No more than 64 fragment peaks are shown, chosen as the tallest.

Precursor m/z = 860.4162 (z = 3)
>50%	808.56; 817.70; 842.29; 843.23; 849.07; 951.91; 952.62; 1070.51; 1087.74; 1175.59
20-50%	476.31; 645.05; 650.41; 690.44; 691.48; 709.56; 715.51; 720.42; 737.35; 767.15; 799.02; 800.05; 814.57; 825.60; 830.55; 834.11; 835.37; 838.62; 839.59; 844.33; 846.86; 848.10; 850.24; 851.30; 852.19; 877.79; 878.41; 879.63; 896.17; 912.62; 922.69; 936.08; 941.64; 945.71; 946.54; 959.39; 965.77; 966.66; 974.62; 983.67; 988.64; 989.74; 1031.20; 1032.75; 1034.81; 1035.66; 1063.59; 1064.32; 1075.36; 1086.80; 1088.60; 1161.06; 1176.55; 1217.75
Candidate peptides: {"QLEDFYGDVNAVEFYVGLIMEK": 0.60}
Neutral mass: 2578.227 Da
Peaks accounted for:
690.44 → y6
952.62 → y8
814.57 → b14 2+
896.17 → b15 2+
945.71 → b16 2+

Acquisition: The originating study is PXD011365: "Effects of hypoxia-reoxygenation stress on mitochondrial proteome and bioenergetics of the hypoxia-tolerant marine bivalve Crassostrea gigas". Sample source (organism): Magallana gigas. Conditions of this sample: material: gill mitochondria; extract: phosphoprotein-enriched mitochondrial proteins. Proteolysis was carried out with trypsin. Fragment masses are of low resolution, good to about 0.5 m/z.